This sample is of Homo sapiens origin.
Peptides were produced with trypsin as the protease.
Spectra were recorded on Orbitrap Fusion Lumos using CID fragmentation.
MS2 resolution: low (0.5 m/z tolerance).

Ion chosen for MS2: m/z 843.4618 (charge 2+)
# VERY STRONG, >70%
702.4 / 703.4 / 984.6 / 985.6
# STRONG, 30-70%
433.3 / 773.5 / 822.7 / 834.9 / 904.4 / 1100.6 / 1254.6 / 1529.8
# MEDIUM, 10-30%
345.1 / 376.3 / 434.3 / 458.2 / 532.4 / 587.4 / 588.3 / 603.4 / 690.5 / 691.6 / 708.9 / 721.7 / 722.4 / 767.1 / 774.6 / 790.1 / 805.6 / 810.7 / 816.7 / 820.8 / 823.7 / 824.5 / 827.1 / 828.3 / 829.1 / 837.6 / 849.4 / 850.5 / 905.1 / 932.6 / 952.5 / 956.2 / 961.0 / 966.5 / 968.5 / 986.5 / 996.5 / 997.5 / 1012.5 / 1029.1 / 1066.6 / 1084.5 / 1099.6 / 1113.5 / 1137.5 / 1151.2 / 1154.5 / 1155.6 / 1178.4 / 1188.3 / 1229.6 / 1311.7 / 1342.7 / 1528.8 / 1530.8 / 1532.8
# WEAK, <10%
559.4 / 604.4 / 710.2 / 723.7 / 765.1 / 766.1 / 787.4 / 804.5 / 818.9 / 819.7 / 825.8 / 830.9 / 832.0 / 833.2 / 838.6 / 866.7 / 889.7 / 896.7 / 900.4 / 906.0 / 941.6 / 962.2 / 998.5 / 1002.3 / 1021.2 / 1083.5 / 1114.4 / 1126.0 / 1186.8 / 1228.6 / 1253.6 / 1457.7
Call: (tmt)-DLEDFFSAVGK(tmt)
Match probability: 99%
Modifications: a TMT 6/10/11-plex tag on the N-terminus and a TMT 6/10/11-plex tag on K11
Elemental formula: C72[13C]8H122N14[15N]2O23
Mass error: +0.7 ppm
Explained intensity: 28%
Bonds covered: 10 of 10
Source protein: Probable RNA-binding protein 23 (RBM23, Q86U06)
Organism: Homo sapiens
Residues whose order the peaks leave open: none
Peak assignments:
345.1: b1
376.3: y1
433.3: y2
434.3: y2 isotope
458.2: b2
532.4: y3
559.4: a3
587.4: b3
603.4: y4
690.5: y5
702.4: b4
834.9: prec-H2O++
837.6: y6
849.4: b5
968.5: a6
984.6: y7
996.5: b6
1083.5: b7
1099.6: y8
1154.5: b8
1228.6: y9
1253.6: b9